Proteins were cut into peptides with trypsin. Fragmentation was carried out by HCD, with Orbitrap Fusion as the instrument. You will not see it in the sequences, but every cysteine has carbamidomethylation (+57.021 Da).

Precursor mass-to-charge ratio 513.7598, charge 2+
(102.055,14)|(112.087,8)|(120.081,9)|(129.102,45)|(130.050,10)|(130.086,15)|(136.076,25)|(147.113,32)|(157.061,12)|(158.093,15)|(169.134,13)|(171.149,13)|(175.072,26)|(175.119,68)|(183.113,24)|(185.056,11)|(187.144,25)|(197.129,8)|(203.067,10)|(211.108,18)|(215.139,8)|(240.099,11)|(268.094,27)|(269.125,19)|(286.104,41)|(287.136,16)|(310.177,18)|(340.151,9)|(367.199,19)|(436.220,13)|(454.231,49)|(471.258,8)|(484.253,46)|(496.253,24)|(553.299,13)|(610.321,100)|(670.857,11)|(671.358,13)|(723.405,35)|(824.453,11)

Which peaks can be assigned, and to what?
147.113 [y1] | 310.177 [y2] | 367.199 [y3] | 454.231 [y4] | 553.299 [y5] | 610.321 [y6] | 723.405 [y7] | 824.453 [y8] | 203.067 [b2] | 129.102 [y1-H2O] | 130.086 [y1-NH3] | 436.220 [y4-H2O] | 185.056 [b2-H2O] | 286.104 [b3-H2O] | 175.072 [a2] | 187.144 [int TL-CO] | 197.129 [int TL-H2O] | 215.139 [int TL] | 136.076 [imm. Y]

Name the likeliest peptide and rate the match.
DSTLGVSGYK
Reliability: 99%